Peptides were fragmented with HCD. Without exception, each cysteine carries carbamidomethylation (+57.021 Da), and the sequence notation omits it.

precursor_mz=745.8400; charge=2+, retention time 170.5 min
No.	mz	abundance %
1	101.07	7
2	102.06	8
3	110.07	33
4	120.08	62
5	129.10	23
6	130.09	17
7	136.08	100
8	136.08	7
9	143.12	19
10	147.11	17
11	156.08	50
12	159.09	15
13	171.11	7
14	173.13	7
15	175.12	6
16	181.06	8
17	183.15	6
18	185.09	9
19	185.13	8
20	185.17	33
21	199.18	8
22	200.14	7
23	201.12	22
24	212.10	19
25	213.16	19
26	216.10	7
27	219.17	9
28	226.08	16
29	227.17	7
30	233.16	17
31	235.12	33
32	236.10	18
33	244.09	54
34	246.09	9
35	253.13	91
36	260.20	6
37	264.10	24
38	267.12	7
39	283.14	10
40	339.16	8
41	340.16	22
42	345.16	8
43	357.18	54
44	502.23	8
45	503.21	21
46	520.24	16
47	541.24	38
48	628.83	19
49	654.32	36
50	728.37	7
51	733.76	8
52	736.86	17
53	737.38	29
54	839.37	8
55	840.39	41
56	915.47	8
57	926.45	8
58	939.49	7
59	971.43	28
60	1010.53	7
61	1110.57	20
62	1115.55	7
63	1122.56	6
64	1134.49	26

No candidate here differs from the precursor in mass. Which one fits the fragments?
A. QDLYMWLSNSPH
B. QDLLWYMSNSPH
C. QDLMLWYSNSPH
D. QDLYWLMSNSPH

A, namely QDLYMWLSNSPH.

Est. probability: 99%
Peaks accounted for: 101.07 -> a1; 110.07 -> imm(H); 136.08 -> imm(Y); 156.08 -> y1; 159.09 -> imm(W); 173.13 -> internal-LS-CO; 185.09 -> internal-SP; 201.12 -> internal-LS; 216.10 -> a2; 226.08 -> b2-H2O; 235.12 -> y2-H2O; 244.09 -> b2; 253.13 -> y2; 339.16 -> b3-H2O; 340.16 -> y3; 357.18 -> b3; 502.23 -> b4-H2O; 503.21 -> b4-NH3; 520.24 -> b4; 541.24 -> y5; 654.32 -> y6; 840.39 -> y7; 971.43 -> y8; 1134.49 -> y9